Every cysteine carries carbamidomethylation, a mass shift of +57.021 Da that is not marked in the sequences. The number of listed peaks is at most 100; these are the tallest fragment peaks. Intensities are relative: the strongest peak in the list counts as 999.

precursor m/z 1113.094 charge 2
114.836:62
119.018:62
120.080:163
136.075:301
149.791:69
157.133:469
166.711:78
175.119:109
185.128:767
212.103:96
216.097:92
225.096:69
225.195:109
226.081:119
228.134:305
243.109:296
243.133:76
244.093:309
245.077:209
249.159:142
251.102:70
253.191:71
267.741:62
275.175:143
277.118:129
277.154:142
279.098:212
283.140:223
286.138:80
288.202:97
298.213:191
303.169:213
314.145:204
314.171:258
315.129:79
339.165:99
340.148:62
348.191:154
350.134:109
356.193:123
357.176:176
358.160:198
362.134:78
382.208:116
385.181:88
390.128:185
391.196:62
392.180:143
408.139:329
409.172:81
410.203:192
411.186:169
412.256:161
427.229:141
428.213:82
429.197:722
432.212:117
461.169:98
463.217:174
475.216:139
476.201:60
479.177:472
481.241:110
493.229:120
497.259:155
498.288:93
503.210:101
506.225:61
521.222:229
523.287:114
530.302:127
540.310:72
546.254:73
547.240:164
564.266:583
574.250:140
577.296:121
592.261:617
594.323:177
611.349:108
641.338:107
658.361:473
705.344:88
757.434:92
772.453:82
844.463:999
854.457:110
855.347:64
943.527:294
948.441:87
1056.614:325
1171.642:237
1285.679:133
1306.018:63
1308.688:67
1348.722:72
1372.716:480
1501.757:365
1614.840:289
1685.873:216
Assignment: ALLNQALESNDLVSVQNQLR, 99%
Chemical formula: C94H161N29O33
Theoretical neutral mass: 2224.1812 Da
Source protein: Ras GTPase-activating-like protein IQGAP2 (IQGAP2, Q13576)
Location: 376-395
Species: Homo sapiens
Observed mass: 2224.173 Da
Order not shown by the fragments: A1-L2, N17-Q18
Annotation:
y1: 175.12
y2: 288.20
y4: 530.30
y5: 658.36
y6: 757.43
y7: 844.46
y8: 943.53
y9: 1056.61
y10: 1171.64
y11: 1285.68
y12: 1372.72
y13: 1501.76
y14: 1614.84
y15: 1685.87
b2: 185.13
b3: 298.21
b4: 412.26
b5: 540.31
b6: 611.35
y5-17: 641.34
b5-17: 523.29
b6-17: 594.32
a2: 157.13
internal NQA: 314.15
internal ALE: 314.17
internal LNQ: 356.19
internal LNQA: 427.23

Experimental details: Material from Homo sapiens was analysed. The sample: clinical group: histologically normal; time: adult; material: liver; extract: basic reversed-phase peptide fractionation; method: basic reversed-phase fractionation, LTQ Orbitrap Velos; fraction: 18. Fragmentation method: HCD.